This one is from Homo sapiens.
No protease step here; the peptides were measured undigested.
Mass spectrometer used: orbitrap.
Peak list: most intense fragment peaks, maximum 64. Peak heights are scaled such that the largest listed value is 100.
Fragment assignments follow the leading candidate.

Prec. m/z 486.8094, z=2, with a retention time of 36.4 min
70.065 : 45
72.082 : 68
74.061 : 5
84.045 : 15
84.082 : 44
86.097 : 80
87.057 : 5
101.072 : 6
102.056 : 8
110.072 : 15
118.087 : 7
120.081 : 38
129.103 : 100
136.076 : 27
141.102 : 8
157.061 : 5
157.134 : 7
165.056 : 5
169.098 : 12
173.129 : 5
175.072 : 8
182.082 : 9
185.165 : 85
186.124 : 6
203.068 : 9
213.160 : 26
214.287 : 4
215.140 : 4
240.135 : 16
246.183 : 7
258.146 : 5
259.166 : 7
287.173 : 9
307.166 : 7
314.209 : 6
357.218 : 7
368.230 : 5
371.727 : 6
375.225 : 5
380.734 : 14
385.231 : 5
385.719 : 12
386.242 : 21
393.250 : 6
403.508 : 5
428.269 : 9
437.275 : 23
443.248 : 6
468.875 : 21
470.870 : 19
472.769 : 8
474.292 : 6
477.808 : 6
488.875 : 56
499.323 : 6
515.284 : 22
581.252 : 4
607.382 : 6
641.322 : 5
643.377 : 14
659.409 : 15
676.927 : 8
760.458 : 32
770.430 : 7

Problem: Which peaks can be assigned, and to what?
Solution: 118.087 -> y1 +V; 246.183 -> y2 +K; 375.225 -> y3 +E; 474.292 -> y4 +V; 659.409 -> y6 +GK; 760.458 -> y7 +T; 380.734 -> y7^2; 437.275 -> y8^2 +L; 213.160 -> b2 +VL; 314.209 -> b3 +T; 499.323 -> b5 +GK; 428.269 -> b8^2 +VEK; 357.218 -> y3-H2O; 371.727 -> y7-H2O^2; 185.165 -> a2; 477.808 -> p-H2O^2; 287.173 -> int TGK; 386.242 -> int TGKV; 72.082 -> immonium V; 74.061 -> immonium T; 84.045 -> immonium E-H2O; 84.082 -> immonium K-NH3; 86.097 -> immonium L/I; 102.056 -> immonium E

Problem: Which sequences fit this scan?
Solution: VLTGKVEKV, probability 99%

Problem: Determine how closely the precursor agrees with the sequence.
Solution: The m/z should be 486.8080 in theory, so the error is +2.8 ppm.

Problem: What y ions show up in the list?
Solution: y1, y2, y3, y4, y6, y7 and y8.

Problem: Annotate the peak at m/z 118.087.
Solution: m/z 118.087 is identified as y1, representing the last residue (V), charge 1+.